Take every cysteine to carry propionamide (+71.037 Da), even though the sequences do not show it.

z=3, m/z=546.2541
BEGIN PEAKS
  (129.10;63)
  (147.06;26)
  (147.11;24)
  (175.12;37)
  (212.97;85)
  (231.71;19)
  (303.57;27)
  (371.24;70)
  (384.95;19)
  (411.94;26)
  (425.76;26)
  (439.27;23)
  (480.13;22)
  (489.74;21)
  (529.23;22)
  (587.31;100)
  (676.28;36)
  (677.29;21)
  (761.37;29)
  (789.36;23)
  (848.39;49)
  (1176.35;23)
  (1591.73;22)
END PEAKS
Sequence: TDKDSEISCSEPVR
Match confidence: 0.90
Formula: C65H109N19O28S
Precursor error: -0.3 ppm
Bonds covered: 6 of 13
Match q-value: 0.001
From protein: Epithelial cell adhesion molecule (EPCAM, Q3T0L5)
Position in protein: 127-140
Taxon: Bos taurus
Precursor neutral mass: 1635.740 Da
Stretches of unproven order: T1-E6, S10-E11, P12-V13
Annotation:
| m/z | ion |
|---|---|
| 175.12 | y1 |
| 371.24 | y3 |
| 587.31 | y5 |
| 676.28 | b6 |
| 761.37 | y6 |
| 789.36 | b7 |
| 848.39 | y7 |

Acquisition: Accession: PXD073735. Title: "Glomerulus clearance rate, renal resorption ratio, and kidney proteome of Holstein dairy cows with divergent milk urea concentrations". The sample analysed here came from Bos taurus. Conditions of this sample: strain: German Holstein; material: kidney cortex and medulla; medium: total mixed ration, 15% crude protein. Cleaved with trypsin. Mass spectrometer used: Q Exactive HF.